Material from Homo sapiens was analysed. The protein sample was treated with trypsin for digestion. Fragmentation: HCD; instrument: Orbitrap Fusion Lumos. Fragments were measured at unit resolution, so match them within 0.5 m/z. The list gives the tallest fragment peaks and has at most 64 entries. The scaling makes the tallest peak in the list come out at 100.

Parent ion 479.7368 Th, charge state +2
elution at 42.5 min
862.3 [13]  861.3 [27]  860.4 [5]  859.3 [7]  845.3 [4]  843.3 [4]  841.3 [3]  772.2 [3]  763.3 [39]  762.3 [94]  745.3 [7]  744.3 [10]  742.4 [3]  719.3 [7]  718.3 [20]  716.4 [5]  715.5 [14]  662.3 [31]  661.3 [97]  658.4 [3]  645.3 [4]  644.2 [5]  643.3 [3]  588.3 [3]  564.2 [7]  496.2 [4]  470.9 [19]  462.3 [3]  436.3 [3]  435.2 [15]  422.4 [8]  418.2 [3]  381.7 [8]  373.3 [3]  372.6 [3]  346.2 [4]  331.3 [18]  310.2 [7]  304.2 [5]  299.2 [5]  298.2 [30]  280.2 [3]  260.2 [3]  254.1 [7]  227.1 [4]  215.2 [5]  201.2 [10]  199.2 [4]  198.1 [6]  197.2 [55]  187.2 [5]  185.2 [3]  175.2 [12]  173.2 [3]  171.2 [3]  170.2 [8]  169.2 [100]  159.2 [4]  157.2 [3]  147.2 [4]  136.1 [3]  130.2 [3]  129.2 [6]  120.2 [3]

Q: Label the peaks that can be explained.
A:
157.2  y1-H2O
169.2  a2
175.2  y1
197.2  b2
280.2  b3-H2O
298.2  b3
304.2  y2
331.3  y5^2
418.2  y3-NH3
435.2  y3
436.3  y3 13C
470.9  precursor-H2O^2
564.2  y4
643.3  y5-H2O
644.2  y5-NH3
661.3  y5
662.3  y5 13C
744.3  y6-H2O
762.3  y6
763.3  y6 13C
843.3  y7-H2O
861.3  y7
862.3  y7 13C

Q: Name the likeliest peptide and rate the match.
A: PVTPEMER
Est. probability: 99%
Lower-ranked matches: -